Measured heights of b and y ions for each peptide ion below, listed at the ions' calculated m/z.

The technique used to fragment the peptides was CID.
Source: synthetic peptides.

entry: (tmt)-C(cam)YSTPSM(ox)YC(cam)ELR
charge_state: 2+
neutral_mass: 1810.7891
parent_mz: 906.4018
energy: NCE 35
peak_list:
- peak_mz: 741.344
  RelativeIntensity: 100
  ion: "b4"
- peak_mz: 1071.460
  RelativeIntensity: 56
  ion: "y8"
- peak_mz: 640.296
  RelativeIntensity: 36
  ion: "b3"
- peak_mz: 390.201
  RelativeIntensity: 34
  ion: "b1"
- peak_mz: 1072.464
  RelativeIntensity: 33
  ion: "b7"
- peak_mz: 553.264
  RelativeIntensity: 28
  ion: "b2"
- peak_mz: 288.203
  RelativeIntensity: 19
  ion: "y2"
- peak_mz: 1524.601
  RelativeIntensity: 19
  ion: "b10"
- peak_mz: 740.340
  RelativeIntensity: 18
  ion: "y5"
- peak_mz: 1172.507
  RelativeIntensity: 18
  ion: "y9"
- peak_mz: 1259.539
  RelativeIntensity: 18
  ion: "y10"
- peak_mz: 1422.603
  RelativeIntensity: 17
  ion: "y11"
- peak_mz: 925.429
  RelativeIntensity: 10
  ion: "b6"
- peak_mz: 1637.685
  RelativeIntensity: 10
  ion: "b11"
- peak_mz: 1235.527
  RelativeIntensity: 9
  ion: "b8"
- peak_mz: 577.276
  RelativeIntensity: 7
  ion: "y4"
- peak_mz: 887.375
  RelativeIntensity: 5
  ion: "y6"
- peak_mz: 1395.558
  RelativeIntensity: 4
  ion: "b9"
- peak_mz: 417.246
  RelativeIntensity: 3
  ion: "y3"
- peak_mz: 974.407
  RelativeIntensity: 3
  ion: "y7"
- peak_mz: 487.707
  RelativeIntensity: 2
  ion: "y7++"
- peak_mz: 586.757
  RelativeIntensity: 2
  ion: "y9++"
- peak_mz: 630.273
  RelativeIntensity: 2
  ion: "y10++"
- peak_mz: 711.805
  RelativeIntensity: 2
  ion: "y11++"
- peak_mz: 838.397
  RelativeIntensity: 2
  ion: "b5"

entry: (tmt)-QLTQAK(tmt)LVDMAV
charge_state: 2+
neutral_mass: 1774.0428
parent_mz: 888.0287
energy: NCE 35
peak_list:
- peak_mz: 728.450
  RelativeIntensity: 100
  ion: "b9++"
- peak_mz: 793.971
  RelativeIntensity: 29
  ion: "b10++"
- peak_mz: 829.489
  RelativeIntensity: 26
  ion: "b11++"
- peak_mz: 670.937
  RelativeIntensity: 24
  ion: "b8++"
- peak_mz: 771.456
  RelativeIntensity: 22
  ion: "b5"
- peak_mz: 621.403
  RelativeIntensity: 15
  ion: "b7++"
- peak_mz: 358.229
  RelativeIntensity: 13
  ion: "b1"
- peak_mz: 471.313
  RelativeIntensity: 10
  ion: "b2"
- peak_mz: 564.861
  RelativeIntensity: 10
  ion: "b6++"
- peak_mz: 700.419
  RelativeIntensity: 4
  ion: "b4"
- peak_mz: 572.361
  RelativeIntensity: 3
  ion: "b3"
- peak_mz: 1075.638
  RelativeIntensity: 3
  ion: "y8"
- peak_mz: 1304.745
  RelativeIntensity: 3
  ion: "y10"
- peak_mz: 1004.601
  RelativeIntensity: 2
  ion: "y7"
- peak_mz: 1128.714
  RelativeIntensity: 2
  ion: "b6"
- peak_mz: 1203.697
  RelativeIntensity: 2
  ion: "y9"
- peak_mz: 1417.829
  RelativeIntensity: 2
  ion: "y11"

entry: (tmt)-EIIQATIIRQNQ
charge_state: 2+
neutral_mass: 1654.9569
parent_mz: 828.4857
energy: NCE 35
peak_list:
- peak_mz: 359.213
  RelativeIntensity: 100
  ion: "b1"
- peak_mz: 472.297
  RelativeIntensity: 100
  ion: "b2"
- peak_mz: 585.381
  RelativeIntensity: 78
  ion: "b3"
- peak_mz: 634.400
  RelativeIntensity: 78
  ion: "b9++"
- peak_mz: 713.440
  RelativeIntensity: 78
  ion: "b4"
- peak_mz: 943.532
  RelativeIntensity: 56
  ion: "y8"
- peak_mz: 1071.591
  RelativeIntensity: 56
  ion: "y9"
- peak_mz: 784.477
  RelativeIntensity: 50
  ion: "b5"
- peak_mz: 1184.675
  RelativeIntensity: 44
  ion: "y10"
- peak_mz: 545.279
  RelativeIntensity: 39
  ion: "y4"
- peak_mz: 872.495
  RelativeIntensity: 39
  ion: "y7"
- peak_mz: 658.363
  RelativeIntensity: 33
  ion: "y5"
- peak_mz: 885.524
  RelativeIntensity: 33
  ion: "b6"
- peak_mz: 1111.692
  RelativeIntensity: 28
  ion: "b8"
- peak_mz: 771.447
  RelativeIntensity: 22
  ion: "y6"
- peak_mz: 998.608
  RelativeIntensity: 22
  ion: "b7"
- peak_mz: 1297.759
  RelativeIntensity: 22
  ion: "y11"
- peak_mz: 649.383
  RelativeIntensity: 11
  ion: "y11++"

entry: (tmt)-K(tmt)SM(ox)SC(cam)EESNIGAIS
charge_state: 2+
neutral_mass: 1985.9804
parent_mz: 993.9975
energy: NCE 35
peak_list:
- peak_mz: 884.934
  RelativeIntensity: 100
  ion: "b12++"
- peak_mz: 941.476
  RelativeIntensity: 82
  ion: "b13++"
- peak_mz: 821.496
  RelativeIntensity: 41
  ion: "b3"
- peak_mz: 849.416
  RelativeIntensity: 34
  ion: "b11++"
- peak_mz: 764.363
  RelativeIntensity: 33
  ion: "b9++"
- peak_mz: 663.825
  RelativeIntensity: 5
  ion: "b7++"
- peak_mz: 587.428
  RelativeIntensity: 3
  ion: "b1"
- peak_mz: 1326.643
  RelativeIntensity: 3
  ion: "b7"
- peak_mz: 707.341
  RelativeIntensity: 2
  ion: "b8++"
- peak_mz: 1197.601
  RelativeIntensity: 2
  ion: "b6"
- peak_mz: 1527.718
  RelativeIntensity: 2
  ion: "b9"
- peak_mz: 790.394
  RelativeIntensity: 1
  ion: "y8"
- peak_mz: 908.528
  RelativeIntensity: 1
  ion: "b4"
- peak_mz: 1413.675
  RelativeIntensity: 1
  ion: "b8"

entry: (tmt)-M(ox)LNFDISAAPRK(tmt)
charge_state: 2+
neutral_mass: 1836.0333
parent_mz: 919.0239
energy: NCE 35
peak_list:
- peak_mz: 971.620
  RelativeIntensity: 100
  ion: "y7"
- peak_mz: 866.428
  RelativeIntensity: 73
  ion: "b5"
- peak_mz: 629.430
  RelativeIntensity: 20
  ion: "y3"
- peak_mz: 858.536
  RelativeIntensity: 19
  ion: "y6"
- peak_mz: 771.504
  RelativeIntensity: 16
  ion: "y5"
- peak_mz: 376.276
  RelativeIntensity: 12
  ion: "y1"
- peak_mz: 700.467
  RelativeIntensity: 12
  ion: "y4"
- peak_mz: 1460.842
  RelativeIntensity: 12
  ion: "y11"
- peak_mz: 486.314
  RelativeIntensity: 11
  ion: "y7++"
- peak_mz: 1208.618
  RelativeIntensity: 11
  ion: "b9"
- peak_mz: 1461.772
  RelativeIntensity: 11
  ion: "b11"
- peak_mz: 1086.647
  RelativeIntensity: 10
  ion: "y8"
- peak_mz: 979.512
  RelativeIntensity: 9
  ion: "b6"
- peak_mz: 1347.758
  RelativeIntensity: 9
  ion: "y10"
- peak_mz: 1233.715
  RelativeIntensity: 7
  ion: "y9"
- peak_mz: 377.206
  RelativeIntensity: 5
  ion: "b1"
- peak_mz: 730.925
  RelativeIntensity: 5
  ion: "y11++"
- peak_mz: 731.390
  RelativeIntensity: 5
  ion: "b11++"
- peak_mz: 751.401
  RelativeIntensity: 4
  ion: "b4"
- peak_mz: 1137.581
  RelativeIntensity: 4
  ion: "b8"
- peak_mz: 490.290
  RelativeIntensity: 3
  ion: "b2"
- peak_mz: 674.383
  RelativeIntensity: 3
  ion: "y10++"
- peak_mz: 1066.544
  RelativeIntensity: 3
  ion: "b7"
- peak_mz: 604.333
  RelativeIntensity: 2
  ion: "b3"
- peak_mz: 543.827
  RelativeIntensity: 1
  ion: "y8++"
- peak_mz: 617.361
  RelativeIntensity: 1
  ion: "y9++"

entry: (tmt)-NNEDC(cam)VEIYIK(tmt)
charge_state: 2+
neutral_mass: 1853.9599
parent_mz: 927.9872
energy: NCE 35
peak_list:
- peak_mz: 702.326
  RelativeIntensity: 100
  ion: "b4"
- peak_mz: 1153.649
  RelativeIntensity: 76
  ion: "y7"
- peak_mz: 376.276
  RelativeIntensity: 65
  ion: "y1"
- peak_mz: 1090.467
  RelativeIntensity: 55
  ion: "b7"
- peak_mz: 652.423
  RelativeIntensity: 48
  ion: "y3"
- peak_mz: 1479.699
  RelativeIntensity: 46
  ion: "b10"
- peak_mz: 765.507
  RelativeIntensity: 39
  ion: "y4"
- peak_mz: 1203.551
  RelativeIntensity: 37
  ion: "b8"
- peak_mz: 1366.615
  RelativeIntensity: 34
  ion: "b9"
- peak_mz: 894.550
  RelativeIntensity: 25
  ion: "y5"
- peak_mz: 489.360
  RelativeIntensity: 24
  ion: "y2"
- peak_mz: 961.425
  RelativeIntensity: 24
  ion: "b6"
- peak_mz: 862.356
  RelativeIntensity: 22
  ion: "b5"
- peak_mz: 634.842
  RelativeIntensity: 19
  ion: "y8++"
- peak_mz: 756.384
  RelativeIntensity: 19
  ion: "y10++"
- peak_mz: 587.299
  RelativeIntensity: 18
  ion: "b3"
- peak_mz: 1268.676
  RelativeIntensity: 17
  ion: "y8"
- peak_mz: 458.256
  RelativeIntensity: 12
  ion: "b2"
- peak_mz: 1511.761
  RelativeIntensity: 11
  ion: "y10"
- peak_mz: 993.618
  RelativeIntensity: 10
  ion: "y6"
- peak_mz: 344.213
  RelativeIntensity: 7
  ion: "b1"
- peak_mz: 1397.718
  RelativeIntensity: 7
  ion: "y9"
- peak_mz: 699.363
  RelativeIntensity: 2
  ion: "y9++"

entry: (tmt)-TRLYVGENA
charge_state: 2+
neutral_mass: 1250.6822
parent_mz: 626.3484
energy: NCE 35
peak_list:
- peak_mz: 581.825
  RelativeIntensity: 100
  ion: "b8++"
- peak_mz: 524.803
  RelativeIntensity: 34
  ion: "b7++"
- peak_mz: 1048.599
  RelativeIntensity: 8
  ion: "b7"
- peak_mz: 862.535
  RelativeIntensity: 7
  ion: "b5"
- peak_mz: 460.282
  RelativeIntensity: 6
  ion: "b6++"
- peak_mz: 382.237
  RelativeIntensity: 5
  ion: "b4++"
- peak_mz: 431.771
  RelativeIntensity: 5
  ion: "b5++"
- peak_mz: 487.319
  RelativeIntensity: 4
  ion: "b2"
- peak_mz: 763.466
  RelativeIntensity: 4
  ion: "b4"
- peak_mz: 919.556
  RelativeIntensity: 3
  ion: "b6"
- peak_mz: 204.098
  RelativeIntensity: 2
  ion: "y2"
- peak_mz: 489.230
  RelativeIntensity: 2
  ion: "y5"
- peak_mz: 600.403
  RelativeIntensity: 2
  ion: "b3"
- peak_mz: 921.479
  RelativeIntensity: 2
  ion: "y8"

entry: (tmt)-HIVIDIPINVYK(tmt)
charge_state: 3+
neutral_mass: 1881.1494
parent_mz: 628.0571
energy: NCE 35
peak_list:
- peak_mz: 672.416
  RelativeIntensity: 100
  ion: "b10++"
- peak_mz: 539.339
  RelativeIntensity: 51
  ion: "y2"
- peak_mz: 376.276
  RelativeIntensity: 39
  ion: "y1"
- peak_mz: 920.577
  RelativeIntensity: 35
  ion: "b6"
- peak_mz: 481.797
  RelativeIntensity: 30
  ion: "y6++"
- peak_mz: 404.250
  RelativeIntensity: 20
  ion: "b5++"
- peak_mz: 565.860
  RelativeIntensity: 14
  ion: "b8++"
- peak_mz: 752.450
  RelativeIntensity: 14
  ion: "y4"
- peak_mz: 460.792
  RelativeIntensity: 12
  ion: "b6++"
- peak_mz: 509.318
  RelativeIntensity: 12
  ion: "b7++"
- peak_mz: 962.587
  RelativeIntensity: 10
  ion: "y6"
- peak_mz: 753.948
  RelativeIntensity: 8
  ion: "b11++"
- peak_mz: 538.339
  RelativeIntensity: 7
  ion: "y7++"
- peak_mz: 807.493
  RelativeIntensity: 6
  ion: "b5"
- peak_mz: 638.407
  RelativeIntensity: 5
  ion: "y3"
- peak_mz: 595.853
  RelativeIntensity: 4
  ion: "y8++"
- peak_mz: 579.382
  RelativeIntensity: 3
  ion: "b3"
- peak_mz: 692.466
  RelativeIntensity: 3
  ion: "b4"
- peak_mz: 865.534
  RelativeIntensity: 3
  ion: "y5"
- peak_mz: 1130.714
  RelativeIntensity: 2
  ion: "b8"
- peak_mz: 346.736
  RelativeIntensity: 1
  ion: "b4++"
- peak_mz: 480.313
  RelativeIntensity: 1
  ion: "b2"

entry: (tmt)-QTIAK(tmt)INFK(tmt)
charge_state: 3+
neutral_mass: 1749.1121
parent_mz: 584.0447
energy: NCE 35
peak_list:
- peak_mz: 696.953
  RelativeIntensity: 100
  ion: "y8++"
- peak_mz: 500.831
  RelativeIntensity: 56
  ion: "b5++"
- peak_mz: 557.373
  RelativeIntensity: 34
  ion: "b6++"
- peak_mz: 614.395
  RelativeIntensity: 32
  ion: "b7++"
- peak_mz: 637.387
  RelativeIntensity: 31
  ion: "y3"
- peak_mz: 646.429
  RelativeIntensity: 25
  ion: "y7++"
- peak_mz: 358.229
  RelativeIntensity: 21
  ion: "b1"
- peak_mz: 554.368
  RelativeIntensity: 21
  ion: "y5++"
- peak_mz: 687.929
  RelativeIntensity: 21
  ion: "b8++"
- peak_mz: 750.471
  RelativeIntensity: 21
  ion: "y4"
- peak_mz: 376.276
  RelativeIntensity: 16
  ion: "y1"
- peak_mz: 572.361
  RelativeIntensity: 16
  ion: "b3"
- peak_mz: 523.344
  RelativeIntensity: 15
  ion: "y2"
- peak_mz: 459.276
  RelativeIntensity: 10
  ion: "b2"
- peak_mz: 643.398
  RelativeIntensity: 10
  ion: "b4"
- peak_mz: 589.887
  RelativeIntensity: 9
  ion: "y6++"
- peak_mz: 188.642
  RelativeIntensity: 1
  ion: "y1++"
- peak_mz: 1000.656
  RelativeIntensity: 1
  ion: "b5"

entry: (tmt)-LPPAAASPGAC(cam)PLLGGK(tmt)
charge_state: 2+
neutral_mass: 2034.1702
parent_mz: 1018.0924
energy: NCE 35
peak_list:
- peak_mz: 846.969
  RelativeIntensity: 100
  ion: "y16++"
- peak_mz: 1198.682
  RelativeIntensity: 20
  ion: "y10"
- peak_mz: 1692.930
  RelativeIntensity: 13
  ion: "y16"
- peak_mz: 813.540
  RelativeIntensity: 9
  ion: "y6"
- peak_mz: 837.503
  RelativeIntensity: 9
  ion: "b7"
- peak_mz: 1285.714
  RelativeIntensity: 7
  ion: "y11"
- peak_mz: 343.254
  RelativeIntensity: 5
  ion: "b1"
- peak_mz: 1356.751
  RelativeIntensity: 5
  ion: "y12"
- peak_mz: 490.319
  RelativeIntensity: 4
  ion: "y3"
- peak_mz: 973.570
  RelativeIntensity: 4
  ion: "y7"
- peak_mz: 603.403
  RelativeIntensity: 3
  ion: "y4"
- peak_mz: 750.471
  RelativeIntensity: 3
  ion: "b6"
- peak_mz: 679.434
  RelativeIntensity: 2
  ion: "b5"
- peak_mz: 1101.629
  RelativeIntensity: 2
  ion: "y9"
- peak_mz: 1222.645
  RelativeIntensity: 2
  ion: "b11"
- peak_mz: 1427.788
  RelativeIntensity: 2
  ion: "y13"
- peak_mz: 1545.866
  RelativeIntensity: 2
  ion: "b14"
- peak_mz: 1595.878
  RelativeIntensity: 2
  ion: "y15"
- peak_mz: 608.397
  RelativeIntensity: 1
  ion: "b4"
- peak_mz: 798.443
  RelativeIntensity: 1
  ion: "y15++"
- peak_mz: 991.577
  RelativeIntensity: 1
  ion: "b9"
- peak_mz: 1062.615
  RelativeIntensity: 1
  ion: "b10"
- peak_mz: 1432.782
  RelativeIntensity: 1
  ion: "b13"

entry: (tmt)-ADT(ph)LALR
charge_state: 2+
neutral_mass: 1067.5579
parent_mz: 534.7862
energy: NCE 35
peak_list:
- peak_mz: 472.324
  RelativeIntensity: 100
  ion: "y4"
- peak_mz: 416.234
  RelativeIntensity: 3
  ion: "b2"
- peak_mz: 781.369
  RelativeIntensity: 3
  ion: "b5"
- peak_mz: 175.119
  RelativeIntensity: 2
  ion: "y1"
- peak_mz: 288.203
  RelativeIntensity: 2
  ion: "y2"
- peak_mz: 359.240
  RelativeIntensity: 2
  ion: "y3"
- peak_mz: 894.453
  RelativeIntensity: 1
  ion: "b6"

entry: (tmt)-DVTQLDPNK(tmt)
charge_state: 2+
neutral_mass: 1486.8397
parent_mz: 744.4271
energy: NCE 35
peak_list:
- peak_mz: 587.371
  RelativeIntensity: 100
  ion: "y3"
- peak_mz: 901.483
  RelativeIntensity: 83
  ion: "b6"
- peak_mz: 673.372
  RelativeIntensity: 6
  ion: "b4"
- peak_mz: 702.398
  RelativeIntensity: 6
  ion: "y4"
- peak_mz: 786.456
  RelativeIntensity: 6
  ion: "b5"
- peak_mz: 345.197
  RelativeIntensity: 5
  ion: "b1"
- peak_mz: 376.276
  RelativeIntensity: 5
  ion: "y1"
- peak_mz: 444.266
  RelativeIntensity: 4
  ion: "b2"
- peak_mz: 1044.589
  RelativeIntensity: 4
  ion: "y7"
- peak_mz: 545.313
  RelativeIntensity: 3
  ion: "b3"
- peak_mz: 815.482
  RelativeIntensity: 3
  ion: "y5"
- peak_mz: 943.541
  RelativeIntensity: 2
  ion: "y6"
- peak_mz: 1143.657
  RelativeIntensity: 2
  ion: "y8"
- peak_mz: 1112.578
  RelativeIntensity: 1
  ion: "b8"